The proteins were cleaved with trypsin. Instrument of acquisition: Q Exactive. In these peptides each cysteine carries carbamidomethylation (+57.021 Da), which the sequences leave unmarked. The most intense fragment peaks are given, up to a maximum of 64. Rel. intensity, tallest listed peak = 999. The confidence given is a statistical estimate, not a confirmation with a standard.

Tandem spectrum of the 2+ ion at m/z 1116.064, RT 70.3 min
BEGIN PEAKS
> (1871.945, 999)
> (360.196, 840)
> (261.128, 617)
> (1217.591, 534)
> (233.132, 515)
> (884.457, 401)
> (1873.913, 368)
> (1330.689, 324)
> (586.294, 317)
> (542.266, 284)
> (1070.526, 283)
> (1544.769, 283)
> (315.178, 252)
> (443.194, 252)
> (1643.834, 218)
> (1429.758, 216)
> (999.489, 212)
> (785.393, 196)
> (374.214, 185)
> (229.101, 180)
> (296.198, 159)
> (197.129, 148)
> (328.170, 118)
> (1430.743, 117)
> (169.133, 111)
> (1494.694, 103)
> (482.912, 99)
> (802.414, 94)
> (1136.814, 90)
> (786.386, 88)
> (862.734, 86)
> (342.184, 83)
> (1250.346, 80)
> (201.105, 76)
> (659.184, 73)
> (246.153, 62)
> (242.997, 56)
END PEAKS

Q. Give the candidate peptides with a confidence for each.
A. M(ox)IVPMVDVIFADVAQPDQAR
Match probability: 99%

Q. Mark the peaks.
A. [(1871.95, "y17"), (360.20, "b3"), (261.13, "b2"), (1217.59, "y11"), (233.13, "a2"), (884.46, "y8"), (1330.69, "y12"), (586.29, "y5"), (542.27, "int PMVDV"), (1070.53, "y10"), (1544.77, "y14"), (443.19, "int PMVD"), (1643.83, "y15"), (1429.76, "y13"), (999.49, "y9"), (785.39, "y7"), (374.21, "y3"), (229.10, "int PM"), (296.20, "b3-CH4SO"), (197.13, "b2-CH4SO"), (328.17, "int VPM"), (342.18, "b3-H2O"), (201.11, "int PM-CO"), (246.15, "y2")]

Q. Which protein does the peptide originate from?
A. rRNA 2'-O-methyltransferase fibrillarin (FUG_LOCUS512013, A0A2H3HP16, Gibberella zeae), residues 231 to 250.

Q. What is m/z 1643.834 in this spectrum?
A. That's y15 at m/z 1643.834, in other words the last 15 residues (VDVIFADVAQPDQAR), charge 1+.

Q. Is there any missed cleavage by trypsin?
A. It has none.